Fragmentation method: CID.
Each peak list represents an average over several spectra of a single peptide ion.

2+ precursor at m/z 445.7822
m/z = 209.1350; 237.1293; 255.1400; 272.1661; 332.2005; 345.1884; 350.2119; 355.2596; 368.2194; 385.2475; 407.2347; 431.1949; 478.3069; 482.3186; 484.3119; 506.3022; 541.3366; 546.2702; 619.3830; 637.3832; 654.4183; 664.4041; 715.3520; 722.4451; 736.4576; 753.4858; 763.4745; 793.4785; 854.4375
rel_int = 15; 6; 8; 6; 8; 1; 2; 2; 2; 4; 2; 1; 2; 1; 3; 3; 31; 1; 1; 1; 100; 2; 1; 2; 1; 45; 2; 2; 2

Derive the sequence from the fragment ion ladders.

For precursor m/z 445.7822 and charge 2+: neutral mass 889.550 Da.

The y series goes from the C-terminus, and its starting value is water plus a proton (19.018):
y2 272.1661: +253.1483 = a mass that would fit P + R
y3 385.2475: +113.0814 = L/I
y4 484.3119: +99.0644 = V
y5 541.3366: +57.0247 = G
y6 654.4183: +113.0817 = L/I
y7 753.4858: +99.0675 = V
Gap between the last y ion and the whole peptide (MH+): 137.07 = H

Stepping through the b ions from the N-terminus, beginning from a proton (1.007):
b2 237.1293: +236.1220 = a mass that would fit H + V
b3 350.2119: +113.0826 = L/I
b4 407.2347: +57.0228 = G
b5 506.3022: +99.0675 = V
b6 619.3830: +113.0808 = L/I
From: last b ion; to: whole peptide (MH+ - H2O); difference: 253.16 = a mass that would fit P + R

Partial sequence: HVLGVL<253.1483>. Mass does not tell L from I, so L stands for either.

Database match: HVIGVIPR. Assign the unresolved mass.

253.1483 = PR (calculated 253.154)
Its calculated mass is 889.550 Da, and the precursor gives 889.550.

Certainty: 0.99
Annotation:
- 272.1661: y2
- 385.2475: y3
- 484.3119: y4
- 541.3366: y5
- 654.4183: y6
- 753.4858: y7
- 237.1293: b2
- 350.2119: b3
- 407.2347: b4
- 506.3022: b5
- 619.3830: b6
- 255.1400: y2-NH3
- 368.2194: y3-NH3
- 637.3832: y6-NH3
- 736.4576: y7-NH3
- 332.2005: b3-H2O
- 209.1350: a2
- 478.3069: a5